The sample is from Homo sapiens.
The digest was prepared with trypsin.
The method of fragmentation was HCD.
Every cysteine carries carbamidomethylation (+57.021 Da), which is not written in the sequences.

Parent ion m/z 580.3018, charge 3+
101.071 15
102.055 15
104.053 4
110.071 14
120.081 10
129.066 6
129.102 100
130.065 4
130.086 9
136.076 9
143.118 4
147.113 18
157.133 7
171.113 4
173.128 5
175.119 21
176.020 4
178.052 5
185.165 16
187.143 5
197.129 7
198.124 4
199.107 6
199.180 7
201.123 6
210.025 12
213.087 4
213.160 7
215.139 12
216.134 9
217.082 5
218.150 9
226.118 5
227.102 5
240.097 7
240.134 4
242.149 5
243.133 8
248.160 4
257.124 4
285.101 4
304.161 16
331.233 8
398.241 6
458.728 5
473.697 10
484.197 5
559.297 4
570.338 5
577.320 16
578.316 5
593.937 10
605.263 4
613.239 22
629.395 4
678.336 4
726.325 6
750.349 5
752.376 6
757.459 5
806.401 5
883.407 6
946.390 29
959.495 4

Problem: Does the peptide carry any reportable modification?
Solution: Yep: oxidation on M2.

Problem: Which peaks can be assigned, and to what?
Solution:
- y(1), 147.113
- y(2), 218.150
- y(3), 331.233
- y(6), 629.395
- y(7), 757.459
- b(2), 285.101
- b(4), 484.197
- b(5), 613.239
- b(6), 726.325
- y(1)-H2O, 129.102
- y(1)-NH3, 130.086
- y(2)-NH3, 201.123
- b(13)-H2O²⁺, 752.376
- immonium Q, 101.071
- immonium E, 102.055
- immonium M, 104.053
- immonium H, 110.071

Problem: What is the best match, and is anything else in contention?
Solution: HM[+15.9949]QAELQQQQAVLAK
Estimated confidence: secure, 99%

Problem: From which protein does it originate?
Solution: Sperm-associated antigen 5 (SPAG5, Q96R06), residues 780 to 794.

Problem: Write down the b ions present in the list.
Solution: b2, b4, b5 and b6.